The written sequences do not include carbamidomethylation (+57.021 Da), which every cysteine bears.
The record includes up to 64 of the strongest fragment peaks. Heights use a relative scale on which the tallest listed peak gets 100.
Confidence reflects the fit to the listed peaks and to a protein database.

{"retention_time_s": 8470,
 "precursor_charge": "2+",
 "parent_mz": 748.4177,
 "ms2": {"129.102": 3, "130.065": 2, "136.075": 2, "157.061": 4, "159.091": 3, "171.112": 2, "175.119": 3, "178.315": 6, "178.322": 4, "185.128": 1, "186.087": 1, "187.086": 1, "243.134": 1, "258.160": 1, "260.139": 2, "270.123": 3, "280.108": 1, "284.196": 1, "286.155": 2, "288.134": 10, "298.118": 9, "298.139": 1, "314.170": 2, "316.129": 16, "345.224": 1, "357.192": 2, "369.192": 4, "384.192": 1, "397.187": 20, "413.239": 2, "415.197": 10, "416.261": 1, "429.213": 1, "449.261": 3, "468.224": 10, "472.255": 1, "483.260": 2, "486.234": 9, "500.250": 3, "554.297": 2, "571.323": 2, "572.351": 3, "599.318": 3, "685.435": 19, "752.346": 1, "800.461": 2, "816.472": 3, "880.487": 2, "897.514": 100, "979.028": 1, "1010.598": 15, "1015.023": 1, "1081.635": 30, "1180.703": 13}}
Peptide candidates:
1) EWVALPDLGVAGLR: very strong
Elemental formula: C69H110N18O19
Monoisotopic mass: 1494.8195 Da
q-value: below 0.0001
Interpreted peaks: immonium W = 159.091 | internal-VA = 171.112 | y(1) = 175.119 | internal-AL = 185.128 | internal-WV-CO = 258.160 | internal-VAL = 284.196 | internal-WV = 286.155 | a(2) = 288.134 | b(2)-H2O = 298.118 | b(2) = 316.129 | y(3) = 345.224 | internal-WVA = 357.192 | b(3)-H2O = 397.187 | b(3) = 415.197 | y(4) = 416.261 | y(9)++ = 449.261 | b(4)-H2O = 468.224 | b(4) = 486.234 | a(5) = 571.323 | y(6) = 572.351 | b(5) = 599.318 | y(7) = 685.435 | y(8) = 800.461 | y(9)-NH3 = 880.487 | y(9) = 897.514 | y(10) = 1010.598 | y(11) = 1081.635 | y(12) = 1180.703

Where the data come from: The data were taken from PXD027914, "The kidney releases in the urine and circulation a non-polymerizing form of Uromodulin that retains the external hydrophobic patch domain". Recorded for this sample: organism: Homo sapiens; method: Orbitrap Fusion Lumos, trypsin digest, EThcD. The digestion used trypsin. The spectra were recorded with HCD fragmentation.